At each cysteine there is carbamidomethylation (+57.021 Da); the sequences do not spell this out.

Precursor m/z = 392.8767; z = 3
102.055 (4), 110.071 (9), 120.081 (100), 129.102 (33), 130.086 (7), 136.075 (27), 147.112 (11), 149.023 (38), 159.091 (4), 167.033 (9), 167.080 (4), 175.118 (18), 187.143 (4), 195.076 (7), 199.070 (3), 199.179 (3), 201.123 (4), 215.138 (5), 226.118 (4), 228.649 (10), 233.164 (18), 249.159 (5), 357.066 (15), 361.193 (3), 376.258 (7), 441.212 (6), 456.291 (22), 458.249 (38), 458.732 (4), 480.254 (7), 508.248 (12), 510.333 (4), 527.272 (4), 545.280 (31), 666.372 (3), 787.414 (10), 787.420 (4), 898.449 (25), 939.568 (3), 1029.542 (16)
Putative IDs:
* FLENKSPWR: almost certain, 99%
Elemental formula: C55H81N15O14; Precursor mass error: -0.4 ppm; Backbone bonds with an ion: 7 of 8; Protein: NADH dehydrogenase [ubiquinone] 1 beta subcomplex subunit 6 (NDUFB6, O95139); Location: 50-58; Taxon: Homo sapiens; Neutral mass: 1175.608 Da; Order not fixed by the main ion series: N4-K5
Peak assignments: Imm-E (102.055); Imm-F (120.081); Imm-W (159.091); y1 (175.118); a2 (233.164); y2 (361.193); y3 (458.249); y7++ (458.732); y4-H2O (527.272); y4 (545.280); y6 (787.420); y7-H2O (898.449); y8 (1029.542)

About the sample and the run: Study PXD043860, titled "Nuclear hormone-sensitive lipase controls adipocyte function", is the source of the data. Taxon: Homo sapiens. Enzyme: trypsin. Instrument for these spectra: Q Exactive. Fragments with a clear isotope pattern were recalculated as singly charged ions.